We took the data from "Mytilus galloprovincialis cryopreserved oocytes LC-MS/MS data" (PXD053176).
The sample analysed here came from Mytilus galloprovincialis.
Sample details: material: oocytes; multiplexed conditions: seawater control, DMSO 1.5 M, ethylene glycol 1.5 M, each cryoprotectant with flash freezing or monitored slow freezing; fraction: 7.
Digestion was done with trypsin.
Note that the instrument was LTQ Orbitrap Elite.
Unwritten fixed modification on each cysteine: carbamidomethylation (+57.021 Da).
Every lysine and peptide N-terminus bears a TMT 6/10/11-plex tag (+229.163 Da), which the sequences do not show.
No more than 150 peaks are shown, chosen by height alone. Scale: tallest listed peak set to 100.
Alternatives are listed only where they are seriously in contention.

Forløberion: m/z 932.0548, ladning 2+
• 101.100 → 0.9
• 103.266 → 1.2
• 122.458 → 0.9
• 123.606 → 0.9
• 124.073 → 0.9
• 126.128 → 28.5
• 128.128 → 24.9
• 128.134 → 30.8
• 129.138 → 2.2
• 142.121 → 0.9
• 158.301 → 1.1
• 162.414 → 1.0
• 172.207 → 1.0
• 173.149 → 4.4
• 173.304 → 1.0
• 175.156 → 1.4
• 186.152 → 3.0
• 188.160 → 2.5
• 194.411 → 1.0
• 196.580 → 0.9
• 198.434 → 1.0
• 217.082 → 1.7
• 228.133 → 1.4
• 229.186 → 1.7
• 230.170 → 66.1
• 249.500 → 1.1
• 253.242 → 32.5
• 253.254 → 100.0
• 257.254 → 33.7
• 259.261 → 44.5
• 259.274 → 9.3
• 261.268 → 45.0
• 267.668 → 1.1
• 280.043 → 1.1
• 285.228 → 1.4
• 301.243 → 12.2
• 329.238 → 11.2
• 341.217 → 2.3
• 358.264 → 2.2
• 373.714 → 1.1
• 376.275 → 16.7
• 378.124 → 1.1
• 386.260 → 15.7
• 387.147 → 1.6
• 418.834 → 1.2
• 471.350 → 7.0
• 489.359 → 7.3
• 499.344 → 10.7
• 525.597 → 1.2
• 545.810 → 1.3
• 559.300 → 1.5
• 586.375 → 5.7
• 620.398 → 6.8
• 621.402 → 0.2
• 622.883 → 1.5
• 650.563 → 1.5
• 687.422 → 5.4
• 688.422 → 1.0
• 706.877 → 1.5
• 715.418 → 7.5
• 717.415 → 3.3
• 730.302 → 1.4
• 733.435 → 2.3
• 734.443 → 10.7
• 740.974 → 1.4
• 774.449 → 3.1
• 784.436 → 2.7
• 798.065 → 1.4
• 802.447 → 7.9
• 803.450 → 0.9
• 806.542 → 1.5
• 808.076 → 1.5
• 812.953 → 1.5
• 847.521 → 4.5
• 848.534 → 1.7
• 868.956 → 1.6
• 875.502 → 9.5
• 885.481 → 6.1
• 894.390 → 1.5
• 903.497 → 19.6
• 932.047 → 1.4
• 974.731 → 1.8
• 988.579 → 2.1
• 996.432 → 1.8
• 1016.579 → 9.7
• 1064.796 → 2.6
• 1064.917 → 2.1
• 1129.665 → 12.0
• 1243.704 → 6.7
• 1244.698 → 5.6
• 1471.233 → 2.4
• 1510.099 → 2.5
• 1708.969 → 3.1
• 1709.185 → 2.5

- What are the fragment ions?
  376.28 [y1]; 489.36 [y2]; 620.40 [y3]; 734.44 [y4]; 847.52 [y5]; 329.24 [b1]; 386.26 [b2]; 499.34 [b3]; 586.38 [b4]; 715.42 [b5]; 802.45 [b6]; 903.50 [b7]; 1016.58 [b8]; 1129.67 [b9]; 1243.70 [b10]; 717.42 [y4-NH3]; 784.44 [b6-H2O]; 885.48 [b7-H2O]; 301.24 [a1]; 358.26 [a2]; 471.35 [a3]; 687.42 [a5]; 774.45 [a6]; 875.50 [a7]; 932.05 [parent++]; 341.22 [internal-LLN]; 230.17 [whole tag]; 126.13 [reporter ion]; 128.13 [reporter ion]; 128.13 [reporter ion]; 129.14 [reporter ion]; 621.40 [y3 isotope]; 688.42 [a5 isotope]; 803.45 [b6 isotope]; 1244.70 [b10 isotope]

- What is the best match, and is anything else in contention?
  - VGLSESTLLNMLK	confident, 99%